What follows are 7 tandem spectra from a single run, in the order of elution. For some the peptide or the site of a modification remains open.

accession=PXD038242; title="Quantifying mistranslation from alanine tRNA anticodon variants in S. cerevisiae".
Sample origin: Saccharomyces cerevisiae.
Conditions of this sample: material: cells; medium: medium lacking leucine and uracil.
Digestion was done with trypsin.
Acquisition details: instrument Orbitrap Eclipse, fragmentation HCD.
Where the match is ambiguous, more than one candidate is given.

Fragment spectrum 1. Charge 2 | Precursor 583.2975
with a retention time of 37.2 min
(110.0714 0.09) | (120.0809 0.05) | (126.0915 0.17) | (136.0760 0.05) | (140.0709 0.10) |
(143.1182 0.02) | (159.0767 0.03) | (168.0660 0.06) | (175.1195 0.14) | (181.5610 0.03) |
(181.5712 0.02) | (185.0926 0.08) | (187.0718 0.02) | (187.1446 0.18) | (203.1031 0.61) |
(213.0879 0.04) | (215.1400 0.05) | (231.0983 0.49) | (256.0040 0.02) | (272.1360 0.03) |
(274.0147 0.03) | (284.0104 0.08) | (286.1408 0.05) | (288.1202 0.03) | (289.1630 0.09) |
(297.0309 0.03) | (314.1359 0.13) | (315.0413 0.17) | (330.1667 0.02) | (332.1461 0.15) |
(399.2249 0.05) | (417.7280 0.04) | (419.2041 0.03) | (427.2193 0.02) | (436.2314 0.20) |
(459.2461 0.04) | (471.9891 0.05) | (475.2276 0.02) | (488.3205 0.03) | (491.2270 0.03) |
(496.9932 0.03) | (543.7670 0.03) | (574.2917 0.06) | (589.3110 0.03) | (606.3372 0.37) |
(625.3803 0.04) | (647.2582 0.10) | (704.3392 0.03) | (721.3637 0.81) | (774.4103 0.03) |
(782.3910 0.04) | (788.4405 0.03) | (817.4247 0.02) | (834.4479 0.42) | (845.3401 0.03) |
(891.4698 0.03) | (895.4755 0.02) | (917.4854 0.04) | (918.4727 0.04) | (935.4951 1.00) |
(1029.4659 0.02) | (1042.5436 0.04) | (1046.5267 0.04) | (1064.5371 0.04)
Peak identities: [(175.1195, "y1"), (289.1630, "y2"), (436.2314, "y3"), (606.3372, "y4"), (721.3637, "y5"), (834.4479, "y6"), (417.7280, "y6(2+)"), (935.4951, "y7"), (1064.5371, "y8"), (231.0983, "b2"), (332.1461, "b3"), (272.1360, "y2-NH3"), (419.2041, "y3-NH3"), (589.3110, "y4-NH3"), (704.3392, "y5-NH3"), (817.4247, "y6-NH3"), (917.4854, "y7-H2O"), (918.4727, "y7-NH3"), (459.2461, "y7-H2O(2+)"), (1046.5267, "y8-H2O"), (213.0879, "b2-H2O"), (314.1359, "b3-H2O"), (427.2193, "b4-H2O"), (203.1031, "a2"), (574.2917, "precursor-H2O(2+)"), (187.1446, "internal-TL-CO"), (215.1400, "internal-TL"), (286.1408, "internal-DK(ac)"), (330.1667, "internal-TLD"), (399.2249, "internal-LDK(ac)"), (120.0809, "immonium F"), (126.0915, "immonium K(ac)-NH3"), (143.1182, "immonium K(ac)")]
Assignment: TETLDK(ac)FNR
Probability: 0.99

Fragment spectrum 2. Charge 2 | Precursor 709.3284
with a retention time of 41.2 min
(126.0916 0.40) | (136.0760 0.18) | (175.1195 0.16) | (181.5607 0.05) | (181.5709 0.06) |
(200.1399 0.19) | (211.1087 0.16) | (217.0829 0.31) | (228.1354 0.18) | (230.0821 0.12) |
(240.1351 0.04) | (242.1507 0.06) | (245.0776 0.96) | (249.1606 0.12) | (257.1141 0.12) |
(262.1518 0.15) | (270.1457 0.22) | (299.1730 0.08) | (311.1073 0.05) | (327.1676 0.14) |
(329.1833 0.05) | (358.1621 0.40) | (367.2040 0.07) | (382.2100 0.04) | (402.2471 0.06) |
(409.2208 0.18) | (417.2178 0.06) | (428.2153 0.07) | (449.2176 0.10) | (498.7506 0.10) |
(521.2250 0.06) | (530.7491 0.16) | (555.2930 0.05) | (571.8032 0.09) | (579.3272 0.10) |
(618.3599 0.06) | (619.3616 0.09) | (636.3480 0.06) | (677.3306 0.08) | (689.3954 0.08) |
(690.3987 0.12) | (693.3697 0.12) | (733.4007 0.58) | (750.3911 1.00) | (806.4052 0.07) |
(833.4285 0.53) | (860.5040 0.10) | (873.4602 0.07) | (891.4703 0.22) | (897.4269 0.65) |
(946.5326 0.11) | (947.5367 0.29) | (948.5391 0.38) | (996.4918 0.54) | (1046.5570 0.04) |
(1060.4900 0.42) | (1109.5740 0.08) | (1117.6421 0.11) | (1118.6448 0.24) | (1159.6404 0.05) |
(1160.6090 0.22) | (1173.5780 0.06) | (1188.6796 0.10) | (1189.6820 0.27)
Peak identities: [(175.1195, "y1"), (262.1518, "y2"), (409.2208, "y3"), (579.3272, "y4"), (693.3697, "y5"), (750.3911, "y6"), (897.4269, "y7"), (449.2176, "y7(2+)"), (1060.4900, "y8"), (530.7491, "y8(2+)"), (1173.5780, "y9"), (245.0776, "b2"), (358.1621, "b3"), (521.2250, "b4"), (833.4285, "y7-CH4SO"), (417.2178, "y7-CH4SO(2+)"), (996.4918, "y8-CH4SO"), (498.7506, "y8-CH4SO(2+)"), (1109.5740, "y9-CH4SO"), (217.0829, "a2"), (677.3306, "precursor-CH4SO(2+)"), (311.1073, "internal-YM(ox)"), (126.0916, "immonium K(ac)-NH3"), (136.0760, "immonium Y")]
Assignment: DELYM(ox)GNK(ac)FSR
Probability: 0.99

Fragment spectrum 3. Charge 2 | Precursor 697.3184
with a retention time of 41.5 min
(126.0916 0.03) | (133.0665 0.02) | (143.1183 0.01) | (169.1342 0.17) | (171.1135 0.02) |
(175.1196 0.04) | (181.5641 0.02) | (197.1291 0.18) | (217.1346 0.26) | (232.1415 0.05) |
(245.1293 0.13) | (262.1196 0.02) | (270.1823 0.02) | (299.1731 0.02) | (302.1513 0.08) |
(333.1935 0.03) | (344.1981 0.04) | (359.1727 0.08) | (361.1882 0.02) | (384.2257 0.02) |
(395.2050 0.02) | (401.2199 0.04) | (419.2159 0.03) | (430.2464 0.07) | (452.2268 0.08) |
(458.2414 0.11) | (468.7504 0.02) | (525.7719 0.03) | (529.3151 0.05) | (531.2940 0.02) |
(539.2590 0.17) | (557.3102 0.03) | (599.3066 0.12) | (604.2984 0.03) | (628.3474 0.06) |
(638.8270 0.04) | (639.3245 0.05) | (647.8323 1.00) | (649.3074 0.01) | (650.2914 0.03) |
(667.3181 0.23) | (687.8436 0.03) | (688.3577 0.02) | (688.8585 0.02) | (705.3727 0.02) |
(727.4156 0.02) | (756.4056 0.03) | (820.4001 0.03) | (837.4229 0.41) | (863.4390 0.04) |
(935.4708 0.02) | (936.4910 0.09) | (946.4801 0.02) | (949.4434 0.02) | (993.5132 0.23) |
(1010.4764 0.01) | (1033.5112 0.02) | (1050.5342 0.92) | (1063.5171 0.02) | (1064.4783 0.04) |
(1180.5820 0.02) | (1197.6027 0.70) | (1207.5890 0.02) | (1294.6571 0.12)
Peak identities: [(175.1196, "y1"), (705.3727, "y6"), (820.4001, "y7"), (949.4434, "y8"), (1064.4783, "y9")]
Assignment: DTLDEDAMQVTR
Probability: 0.90

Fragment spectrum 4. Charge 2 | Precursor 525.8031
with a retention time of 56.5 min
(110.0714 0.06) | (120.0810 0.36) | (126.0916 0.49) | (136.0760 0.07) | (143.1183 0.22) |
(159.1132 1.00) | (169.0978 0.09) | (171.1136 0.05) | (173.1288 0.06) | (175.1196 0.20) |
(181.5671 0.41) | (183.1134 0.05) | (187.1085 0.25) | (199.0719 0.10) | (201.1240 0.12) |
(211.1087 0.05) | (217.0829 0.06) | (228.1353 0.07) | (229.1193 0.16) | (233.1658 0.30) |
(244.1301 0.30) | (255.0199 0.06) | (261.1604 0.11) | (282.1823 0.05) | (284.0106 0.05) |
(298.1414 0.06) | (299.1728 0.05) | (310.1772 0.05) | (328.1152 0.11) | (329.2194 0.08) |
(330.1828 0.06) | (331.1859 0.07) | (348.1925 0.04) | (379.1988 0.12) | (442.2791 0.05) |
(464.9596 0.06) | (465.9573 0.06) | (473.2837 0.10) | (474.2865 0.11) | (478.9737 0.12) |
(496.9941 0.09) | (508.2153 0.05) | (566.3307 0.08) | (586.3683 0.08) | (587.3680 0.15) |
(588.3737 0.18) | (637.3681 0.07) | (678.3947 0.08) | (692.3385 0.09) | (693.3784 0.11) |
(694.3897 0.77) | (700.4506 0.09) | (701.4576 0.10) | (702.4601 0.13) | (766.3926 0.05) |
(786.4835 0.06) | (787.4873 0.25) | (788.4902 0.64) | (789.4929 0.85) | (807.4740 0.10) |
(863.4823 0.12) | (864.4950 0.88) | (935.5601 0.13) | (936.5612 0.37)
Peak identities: [(175.1196, "y1"), (637.3681, "y5"), (694.3897, "y6"), (807.4740, "y7"), (864.4950, "y8"), (187.1085, "b2"), (244.1301, "b3"), (473.2837, "y9-H2O(2+)"), (169.0978, "b2-H2O"), (159.1132, "a2"), (228.1353, "internal-GIG"), (136.0760, "immonium Y")]
Assignment: SVGIGSYLVR
Probability: 0.99

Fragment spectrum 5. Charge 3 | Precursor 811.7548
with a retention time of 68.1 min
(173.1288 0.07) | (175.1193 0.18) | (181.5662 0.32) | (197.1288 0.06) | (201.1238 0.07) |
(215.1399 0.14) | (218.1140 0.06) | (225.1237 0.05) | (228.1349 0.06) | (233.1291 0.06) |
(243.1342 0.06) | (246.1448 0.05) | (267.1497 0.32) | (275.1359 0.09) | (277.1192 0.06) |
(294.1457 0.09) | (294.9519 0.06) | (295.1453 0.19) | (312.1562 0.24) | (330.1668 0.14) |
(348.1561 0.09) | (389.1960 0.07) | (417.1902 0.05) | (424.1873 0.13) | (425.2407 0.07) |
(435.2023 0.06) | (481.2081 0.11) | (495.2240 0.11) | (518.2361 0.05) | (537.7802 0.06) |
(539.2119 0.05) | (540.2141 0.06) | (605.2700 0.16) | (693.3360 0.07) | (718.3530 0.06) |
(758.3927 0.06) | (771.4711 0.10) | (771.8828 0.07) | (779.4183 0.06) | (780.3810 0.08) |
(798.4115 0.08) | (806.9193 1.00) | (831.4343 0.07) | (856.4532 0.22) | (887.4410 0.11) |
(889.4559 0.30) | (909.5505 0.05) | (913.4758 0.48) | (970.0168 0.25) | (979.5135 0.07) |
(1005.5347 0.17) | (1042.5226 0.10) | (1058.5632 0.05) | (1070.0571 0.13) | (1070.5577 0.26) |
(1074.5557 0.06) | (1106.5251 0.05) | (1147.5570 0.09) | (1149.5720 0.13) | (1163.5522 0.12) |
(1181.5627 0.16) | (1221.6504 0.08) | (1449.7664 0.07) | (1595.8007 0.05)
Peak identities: [(175.1193, "y1"), (1074.5557, "y9"), (537.7802, "y9(2+)"), (758.3927, "y13(2+)"), (806.9193, "y14(2+)"), (856.4532, "y15(2+)"), (913.4758, "y16(2+)"), (970.0168, "y17(2+)"), (1005.5347, "y18(2+)"), (1070.0571, "y19(2+)"), (295.1453, "b2"), (424.1873, "b3"), (495.2240, "b4"), (1595.8007, "y14-NH3"), (798.4115, "y14-NH3(2+)"), (267.1497, "a2"), (197.1288, "internal-VP"), (228.1349, "internal-LN"), (277.1192, "internal-FE"), (348.1561, "internal-FEA"), (1070.5577, "y19(2+) M+1")]
Assignment: FFEALNVPGK(ac)VDESERGEVLR
Probability: 0.90

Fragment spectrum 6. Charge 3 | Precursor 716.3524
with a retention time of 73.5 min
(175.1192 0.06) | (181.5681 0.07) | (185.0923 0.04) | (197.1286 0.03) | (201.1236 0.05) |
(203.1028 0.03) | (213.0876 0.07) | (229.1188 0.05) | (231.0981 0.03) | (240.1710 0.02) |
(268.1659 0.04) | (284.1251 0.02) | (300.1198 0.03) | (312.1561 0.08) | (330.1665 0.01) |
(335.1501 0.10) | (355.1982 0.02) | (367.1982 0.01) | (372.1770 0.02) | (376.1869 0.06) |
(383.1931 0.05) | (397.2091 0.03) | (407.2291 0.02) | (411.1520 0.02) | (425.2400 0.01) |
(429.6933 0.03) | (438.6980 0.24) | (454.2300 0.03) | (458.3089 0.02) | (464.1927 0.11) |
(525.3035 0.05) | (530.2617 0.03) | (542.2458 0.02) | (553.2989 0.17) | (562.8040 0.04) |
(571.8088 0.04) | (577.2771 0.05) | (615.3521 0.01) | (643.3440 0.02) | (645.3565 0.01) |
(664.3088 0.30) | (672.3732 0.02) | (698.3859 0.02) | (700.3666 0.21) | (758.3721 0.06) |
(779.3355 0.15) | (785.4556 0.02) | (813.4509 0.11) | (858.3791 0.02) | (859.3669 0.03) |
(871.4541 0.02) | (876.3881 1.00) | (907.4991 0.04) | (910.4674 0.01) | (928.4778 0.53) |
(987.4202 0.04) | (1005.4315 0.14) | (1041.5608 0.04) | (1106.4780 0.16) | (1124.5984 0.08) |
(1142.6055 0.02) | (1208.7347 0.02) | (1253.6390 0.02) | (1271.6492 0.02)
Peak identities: [(175.1192, "y1"), (335.1501, "y2"), (464.1927, "y3"), (577.2771, "y4"), (664.3088, "y5"), (779.3355, "y6"), (876.3881, "y7"), (438.6980, "y7(2+)"), (1005.4315, "y8"), (1106.4780, "y9"), (268.1659, "b2"), (397.2091, "b3"), (454.2300, "b4"), (553.2989, "b5"), (700.3666, "b6"), (813.4509, "b7"), (407.2291, "b7(2+)"), (928.4778, "b8"), (1041.5608, "b9"), (1142.6055, "b10"), (571.8088, "b10(2+)"), (1271.6492, "b11"), (858.3791, "y7-H2O"), (859.3669, "y7-NH3"), (429.6933, "y7-H2O(2+)"), (987.4202, "y8-H2O"), (910.4674, "b8-H2O"), (1124.5984, "b10-H2O"), (562.8040, "b10-H2O(2+)"), (1253.6390, "b11-H2O"), (240.1710, "a2"), (525.3035, "a5"), (672.3732, "a6"), (785.4556, "a7"), (185.0923, "internal-PD-CO"), (201.1236, "internal-SI"), (203.1028, "internal-TE-CO"), (213.0876, "internal-PD"), (229.1188, "internal-LD"), (231.0981, "internal-TE"), (284.1251, "internal-PEG"), (300.1198, "internal-PDS"), (312.1561, "internal-DIT-H2O"), (330.1665, "internal-DIT"), (376.1869, "internal-FLD"), (383.1931, "internal-PEGV"), (530.2617, "internal-PEGVF"), (542.2458, "internal-PDSIE"), (643.3440, "internal-PEGVFL")]
Assignment: (ac)-KPEGVFLDITEPDSIEC(cam)R
Probability: 0.55
Close rivals: K(ac)PEGVFLDITEPDSIEC(cam)R - 0.45
Positional isomers that this scan does not fully resolve.

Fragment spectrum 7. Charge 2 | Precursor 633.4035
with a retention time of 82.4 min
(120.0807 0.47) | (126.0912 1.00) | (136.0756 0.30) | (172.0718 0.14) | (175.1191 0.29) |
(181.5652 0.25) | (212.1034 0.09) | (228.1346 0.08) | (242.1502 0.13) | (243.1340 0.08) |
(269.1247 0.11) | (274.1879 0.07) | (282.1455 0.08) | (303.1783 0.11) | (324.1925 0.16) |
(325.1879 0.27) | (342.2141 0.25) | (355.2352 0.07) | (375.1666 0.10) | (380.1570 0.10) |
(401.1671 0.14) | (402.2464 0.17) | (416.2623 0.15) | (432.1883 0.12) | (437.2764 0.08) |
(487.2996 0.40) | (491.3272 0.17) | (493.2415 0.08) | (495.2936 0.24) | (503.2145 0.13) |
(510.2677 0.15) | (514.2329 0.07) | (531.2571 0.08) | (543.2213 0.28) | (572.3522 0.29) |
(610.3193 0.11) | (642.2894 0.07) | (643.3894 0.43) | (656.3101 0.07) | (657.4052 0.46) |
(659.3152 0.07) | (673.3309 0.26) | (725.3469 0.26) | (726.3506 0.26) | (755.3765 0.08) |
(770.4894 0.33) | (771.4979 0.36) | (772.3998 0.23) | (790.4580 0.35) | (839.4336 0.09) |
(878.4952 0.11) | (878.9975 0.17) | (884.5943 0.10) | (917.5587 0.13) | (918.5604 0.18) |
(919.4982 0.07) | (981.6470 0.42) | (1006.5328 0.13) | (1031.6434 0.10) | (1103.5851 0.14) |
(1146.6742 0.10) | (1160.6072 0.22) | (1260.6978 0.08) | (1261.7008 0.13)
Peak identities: [(175.1191, "y1"), (884.5943, "y7"), (981.6470, "y8"), (491.3272, "y8(2+)"), (172.0718, "b2"), (495.2936, "b5"), (126.0912, "immonium K(ac)-NH3")]
Assignment: GNLPLLTK(ac)VLR
Probability: 0.90